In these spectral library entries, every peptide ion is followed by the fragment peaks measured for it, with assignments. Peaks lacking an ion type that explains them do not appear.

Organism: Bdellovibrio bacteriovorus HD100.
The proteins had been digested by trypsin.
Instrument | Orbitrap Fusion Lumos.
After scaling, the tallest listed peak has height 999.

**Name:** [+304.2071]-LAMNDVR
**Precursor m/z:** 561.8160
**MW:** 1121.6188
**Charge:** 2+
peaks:
1. (175.1188 147) [y1]
2. (257.1604 69) [y2-NH3]
3. (274.1870 999) [y2]
4. (305.2138 59) [tag ion]
5. (329.1465 11) [internal-NDV]
6. (361.1158 14) [internal-MND]
7. (372.1888 11) [y3-NH3]
8. (389.2139 13) [y3]
9. (390.3036 42) [a1]
10. (418.2980 122) [b1]
11. (432.1539 34) [internal-AMND]
12. (486.2295 27) [y4-NH3]
13. (489.3350 133) [b2]
14. (617.2704 11) [y5-NH3]
15. (620.3757 80) [b3]
16. (688.3092 17) [y6-NH3]
17. (705.3332 60) [y6]
18. (706.4266 15) [a4]
19. (734.4186 41) [b4]
20. (832.4166 16) [b5-NH3]
21. (849.4448 365) [b5]
Probability correct: 0.99